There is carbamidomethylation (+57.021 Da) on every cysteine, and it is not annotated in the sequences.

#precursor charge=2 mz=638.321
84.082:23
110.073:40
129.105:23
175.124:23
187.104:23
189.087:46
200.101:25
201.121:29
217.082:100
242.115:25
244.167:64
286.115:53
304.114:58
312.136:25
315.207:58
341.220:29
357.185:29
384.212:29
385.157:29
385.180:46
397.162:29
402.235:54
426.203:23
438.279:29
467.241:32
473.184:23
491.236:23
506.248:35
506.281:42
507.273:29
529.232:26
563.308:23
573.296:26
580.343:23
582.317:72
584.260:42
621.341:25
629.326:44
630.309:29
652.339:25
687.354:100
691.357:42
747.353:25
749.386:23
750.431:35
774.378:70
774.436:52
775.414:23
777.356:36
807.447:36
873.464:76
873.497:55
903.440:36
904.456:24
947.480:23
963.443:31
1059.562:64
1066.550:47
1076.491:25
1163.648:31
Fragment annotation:
mz,ion
315.207,y3 +PAK
402.235,y4 +S
687.354,y7 +GLD
873.464,y9 +VS
1059.562,y11 +SV
217.082,b2 +SE
304.114,b3 +S
201.121,y2-NH3
189.087,a2
629.326,parent-H2O^2+
Proposed peptides:
1. SESVVSGLDSPAK	99%
Modified residues: none
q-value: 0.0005
Order taken from the database: S1-E2, V5-S6, G7-D9, P11-K13

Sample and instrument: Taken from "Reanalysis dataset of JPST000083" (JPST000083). The sample originates from Homo sapiens. Digestion: trypsin. Measurements were performed with TripleTOF 5600 as the instrument.